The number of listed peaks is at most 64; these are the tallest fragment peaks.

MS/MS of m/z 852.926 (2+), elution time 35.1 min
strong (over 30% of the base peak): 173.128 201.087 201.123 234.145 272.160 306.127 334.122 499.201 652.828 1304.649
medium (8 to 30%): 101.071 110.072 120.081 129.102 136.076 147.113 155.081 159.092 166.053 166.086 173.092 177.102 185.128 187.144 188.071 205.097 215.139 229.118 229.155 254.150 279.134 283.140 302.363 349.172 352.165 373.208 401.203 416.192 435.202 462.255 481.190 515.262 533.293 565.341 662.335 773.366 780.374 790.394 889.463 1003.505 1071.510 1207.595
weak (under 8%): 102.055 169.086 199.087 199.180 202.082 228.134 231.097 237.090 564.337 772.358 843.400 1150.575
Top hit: SIAEPGFNVQEALN(+0.98)SK
How sure: 0.99
Modified residues: deamidation on N14
Molecular formula: C74H117N19O27
Intensity explained: 65%
Bond coverage: 14 of 15
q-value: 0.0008
Precursor neutral mass: 1703.837 Da
Peak identities:
Imm-Q	101.071
Imm-E	102.055
Imm-F	120.081
y1-H2O	129.102
y1	147.113
internal PG	155.081
internal AE-CO	173.092
a2	173.128
internal GF-CO	177.102
internal IA	185.128
internal AE	201.087
b2	201.123
internal GF	205.097
internal VQ	228.134
internal LN(+0.98)	229.118
y2	234.145
b3-H2O	254.150
b3	272.160
y3	349.172
a4	373.208
b4	401.203
internal PGFN	416.192
y4	462.255
internal PGFNV	515.262
y5	533.293
y12^2	652.828
y6	662.335
y7-NH3	773.366
y7	790.394
y8	889.463
y9	1003.505
y10	1150.575
y11	1207.595
y12	1304.649

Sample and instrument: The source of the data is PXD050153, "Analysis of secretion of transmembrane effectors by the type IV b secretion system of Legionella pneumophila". Derived from Legionella pneumophila. Peptides were produced with trypsin as the protease. Note that the data were acquired on Q Exactive with HCD fragmentation.